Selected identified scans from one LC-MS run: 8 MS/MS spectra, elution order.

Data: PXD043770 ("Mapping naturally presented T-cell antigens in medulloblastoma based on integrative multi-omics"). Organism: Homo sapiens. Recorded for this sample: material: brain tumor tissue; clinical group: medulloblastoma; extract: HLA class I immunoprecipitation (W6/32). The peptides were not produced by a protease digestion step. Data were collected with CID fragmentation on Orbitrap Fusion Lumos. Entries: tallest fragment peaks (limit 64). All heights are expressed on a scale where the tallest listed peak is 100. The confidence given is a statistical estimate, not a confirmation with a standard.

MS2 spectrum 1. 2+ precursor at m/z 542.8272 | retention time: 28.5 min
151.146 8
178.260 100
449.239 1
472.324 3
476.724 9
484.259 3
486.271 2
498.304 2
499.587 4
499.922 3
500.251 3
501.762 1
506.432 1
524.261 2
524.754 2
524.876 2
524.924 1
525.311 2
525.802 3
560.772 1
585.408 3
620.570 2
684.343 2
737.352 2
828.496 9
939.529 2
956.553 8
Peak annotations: 472.324 y4; 585.408 y5; 828.496 y7; 956.553 y8; 500.251 b4; 498.304 b8(2+); 939.529 y8-NH3
Rank 1: KQNEIILRA
Assignment confidence: secure, 99%
Also possible: none found
Molecular formula: C47H85N15O14 | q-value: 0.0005 | Protein's organism: Homo sapiens

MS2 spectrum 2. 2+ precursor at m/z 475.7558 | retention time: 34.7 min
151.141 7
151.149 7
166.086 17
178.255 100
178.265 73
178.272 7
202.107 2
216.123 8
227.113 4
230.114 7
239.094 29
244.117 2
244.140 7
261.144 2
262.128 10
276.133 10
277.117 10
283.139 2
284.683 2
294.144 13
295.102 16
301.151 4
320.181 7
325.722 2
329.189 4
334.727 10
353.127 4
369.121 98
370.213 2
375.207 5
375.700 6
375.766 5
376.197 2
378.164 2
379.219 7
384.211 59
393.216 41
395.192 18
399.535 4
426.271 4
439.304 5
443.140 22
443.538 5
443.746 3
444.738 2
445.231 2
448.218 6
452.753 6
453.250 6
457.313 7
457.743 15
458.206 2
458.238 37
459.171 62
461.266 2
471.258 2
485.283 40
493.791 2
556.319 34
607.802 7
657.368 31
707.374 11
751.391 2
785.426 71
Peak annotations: 166.086 y1; 294.144 y2; 395.192 y3; 707.374 y7; 244.140 b2; 485.283 b5; 556.319 b6; 657.368 b7; 329.189 b7(2+); 785.426 b8; 393.216 b8(2+); 276.133 y2-H2O; 277.117 y2-NH3; 378.164 y3-NH3; 448.218 y4-H2O; 227.113 b2-NH3; 320.181 b7-H2O(2+); 384.211 b8-H2O(2+); 283.139 ATQ-H2O internal; 301.151 ATQ internal
Rank 1: SRAGIATQF
Assignment confidence: secure, 99%
Also possible: none found
Molecular formula: C41H67N13O13 | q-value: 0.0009 | Protein's organism: Homo sapiens

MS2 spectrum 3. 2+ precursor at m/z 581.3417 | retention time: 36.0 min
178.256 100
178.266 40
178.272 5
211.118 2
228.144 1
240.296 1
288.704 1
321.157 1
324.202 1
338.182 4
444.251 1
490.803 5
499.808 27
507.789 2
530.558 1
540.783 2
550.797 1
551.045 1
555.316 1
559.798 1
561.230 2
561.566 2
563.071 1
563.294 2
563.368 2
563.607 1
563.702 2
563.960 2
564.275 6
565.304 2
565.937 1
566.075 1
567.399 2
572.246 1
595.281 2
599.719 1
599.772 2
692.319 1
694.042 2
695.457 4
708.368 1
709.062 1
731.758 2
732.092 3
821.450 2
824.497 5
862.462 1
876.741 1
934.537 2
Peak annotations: 338.182 y2; 595.281 y4; 708.368 y5; 821.450 y6; 934.537 y7; 228.144 b2; 567.399 b5; 695.457 b6; 824.497 b7; 490.803 b8(2+); 321.157 y2-NH3; 211.118 b2-NH3; 324.202 b3-NH3
Rank 1: ARILIQERY
Assignment confidence: probable, 90%
Also possible: none found
Molecular formula: C52H88N16O14 | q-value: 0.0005 | Protein's organism: Homo sapiens

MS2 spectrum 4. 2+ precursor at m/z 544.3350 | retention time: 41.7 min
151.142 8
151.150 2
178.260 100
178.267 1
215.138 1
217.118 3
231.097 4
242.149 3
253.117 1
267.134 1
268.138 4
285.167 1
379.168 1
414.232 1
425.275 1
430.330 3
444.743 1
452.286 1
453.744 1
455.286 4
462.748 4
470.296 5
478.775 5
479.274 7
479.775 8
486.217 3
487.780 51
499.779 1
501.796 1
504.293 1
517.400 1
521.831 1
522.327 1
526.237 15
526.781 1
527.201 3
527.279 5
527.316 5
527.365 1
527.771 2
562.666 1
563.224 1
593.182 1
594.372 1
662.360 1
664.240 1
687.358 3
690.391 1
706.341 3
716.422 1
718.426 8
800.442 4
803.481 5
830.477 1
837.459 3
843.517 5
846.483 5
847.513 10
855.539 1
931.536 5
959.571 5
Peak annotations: 253.117 y2; 718.426 y6; 846.483 y7; 959.571 y8
Rank 1: KIQPRVISF
Assignment confidence: probable, 90%
Also possible: none found
Molecular formula: C51H86N14O12 | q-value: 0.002 | Protein's organism: Homo sapiens

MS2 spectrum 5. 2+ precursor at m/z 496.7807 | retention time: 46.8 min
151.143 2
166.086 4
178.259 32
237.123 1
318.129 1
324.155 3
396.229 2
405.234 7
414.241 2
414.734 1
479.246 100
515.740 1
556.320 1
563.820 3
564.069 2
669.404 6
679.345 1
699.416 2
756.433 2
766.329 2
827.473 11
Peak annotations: 166.086 y1; 237.123 y2; 324.155 y3; 556.320 b5; 669.404 b6; 756.433 b7; 827.473 b8; 414.241 b8(2+); 405.234 b8-H2O(2+)
Rank 1: RLQASISAF
Assignment confidence: probable, 85%
Also possible: SRAGIAISAF - outside chance, 10%
The fragments do not clearly separate these candidates.
Molecular formula: C44H73N13O13 | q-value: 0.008 | Protein's organism: Homo sapiens

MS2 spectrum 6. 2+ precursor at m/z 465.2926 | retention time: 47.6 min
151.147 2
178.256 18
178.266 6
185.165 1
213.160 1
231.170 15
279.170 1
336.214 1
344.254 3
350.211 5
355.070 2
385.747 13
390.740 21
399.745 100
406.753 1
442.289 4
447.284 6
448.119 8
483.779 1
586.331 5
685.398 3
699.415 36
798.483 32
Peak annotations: 231.170 y2; 344.254 y3; 586.331 b6; 699.415 b7; 350.211 b7(2+); 798.483 b8; 399.745 b8(2+); 213.160 y2-H2O; 390.740 b8-H2O(2+)
Rank 1: GRTGTIIVI
Assignment confidence: probable, 90%
Also possible: none found
Molecular formula: C41H76N12O12 | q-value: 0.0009 | Protein's organism: Homo sapiens

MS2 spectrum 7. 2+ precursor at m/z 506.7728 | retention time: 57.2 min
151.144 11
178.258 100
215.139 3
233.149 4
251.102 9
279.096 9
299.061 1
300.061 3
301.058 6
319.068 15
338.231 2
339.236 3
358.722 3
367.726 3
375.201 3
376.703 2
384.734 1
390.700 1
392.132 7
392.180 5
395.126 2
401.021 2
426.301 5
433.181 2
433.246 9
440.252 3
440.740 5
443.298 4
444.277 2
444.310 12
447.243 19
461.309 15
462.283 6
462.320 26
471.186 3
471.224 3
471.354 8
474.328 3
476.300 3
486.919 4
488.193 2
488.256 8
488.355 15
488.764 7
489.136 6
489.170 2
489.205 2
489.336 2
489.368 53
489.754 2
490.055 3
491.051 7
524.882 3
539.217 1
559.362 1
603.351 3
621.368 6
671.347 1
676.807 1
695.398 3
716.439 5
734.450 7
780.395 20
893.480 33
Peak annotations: 233.149 y2; 474.328 y4; 621.368 y5; 734.450 y6; 367.726 y6(2+); 279.096 b2; 392.180 b3; 539.217 b4; 780.395 b6; 390.700 b6(2+); 893.480 b7; 447.243 b7(2+); 215.139 y2-H2O; 603.351 y5-H2O; 716.439 y6-H2O; 358.722 y6-H2O(2+); 440.252 y7-H2O(2+); 440.740 y7-NH3(2+); 251.102 a2
Rank 1: DYLM[Oxidation]KILT
Assignment confidence: secure, 99%
Also possible: none found
Molecular formula: C46H77N9O14S | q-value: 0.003

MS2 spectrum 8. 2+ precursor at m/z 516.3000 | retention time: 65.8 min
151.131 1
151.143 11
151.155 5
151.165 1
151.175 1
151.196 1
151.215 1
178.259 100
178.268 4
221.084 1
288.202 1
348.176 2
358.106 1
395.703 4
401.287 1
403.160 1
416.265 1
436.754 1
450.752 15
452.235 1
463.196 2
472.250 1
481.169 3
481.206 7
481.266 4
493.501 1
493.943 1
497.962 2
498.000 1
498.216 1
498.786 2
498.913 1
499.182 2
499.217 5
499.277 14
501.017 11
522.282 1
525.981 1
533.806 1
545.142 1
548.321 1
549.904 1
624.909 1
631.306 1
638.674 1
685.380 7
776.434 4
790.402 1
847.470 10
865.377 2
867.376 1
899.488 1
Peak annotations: 288.202 y2; 401.287 y3; 548.321 y4; 776.434 y6; 847.470 y7; 631.306 b6; 450.752 b8(2+)
Rank 1: ALADLM[Oxidation]LRL
Assignment confidence: probable, 90%
Also possible: none found
Molecular formula: C45H82N12O13S | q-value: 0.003 | Protein's organism: Homo sapiens